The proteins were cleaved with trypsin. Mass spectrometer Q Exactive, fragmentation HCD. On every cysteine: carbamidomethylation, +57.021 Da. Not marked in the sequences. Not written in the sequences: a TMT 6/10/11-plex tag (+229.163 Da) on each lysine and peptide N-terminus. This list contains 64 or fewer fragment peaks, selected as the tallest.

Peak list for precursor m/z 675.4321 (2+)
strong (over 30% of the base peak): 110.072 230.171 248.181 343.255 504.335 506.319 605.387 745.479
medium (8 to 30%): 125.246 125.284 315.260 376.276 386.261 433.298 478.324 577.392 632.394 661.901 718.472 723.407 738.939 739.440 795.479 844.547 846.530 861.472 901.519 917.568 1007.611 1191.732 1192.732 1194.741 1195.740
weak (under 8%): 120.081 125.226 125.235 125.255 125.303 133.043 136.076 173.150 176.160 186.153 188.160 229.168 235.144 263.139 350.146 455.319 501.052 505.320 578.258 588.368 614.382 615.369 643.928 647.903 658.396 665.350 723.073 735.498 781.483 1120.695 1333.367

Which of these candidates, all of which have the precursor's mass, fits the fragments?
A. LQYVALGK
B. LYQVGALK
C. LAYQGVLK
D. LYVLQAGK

Best fit: D
Per candidate, the matched b and y ions number 5 for A, 5 for B, 3 for C and 13 for D.

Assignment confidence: 99%
Peak assignments:
m/z 136.076: imm. Y
m/z 230.171: tag ion
m/z 235.144: internal-YV-CO
m/z 263.139: internal-YV
m/z 315.260: a1
m/z 343.255: b1
m/z 376.276: y1
m/z 433.298: y2
m/z 478.324: a2
m/z 504.335: y3
m/z 506.319: b2
m/z 577.392: a3
m/z 605.387: b3
m/z 614.382: y4-H2O
m/z 615.369: y4-NH3
m/z 632.394: y4
m/z 718.472: b4
m/z 745.479: y5
m/z 844.547: y6
m/z 846.530: b5
m/z 917.568: b6
m/z 1007.611: y7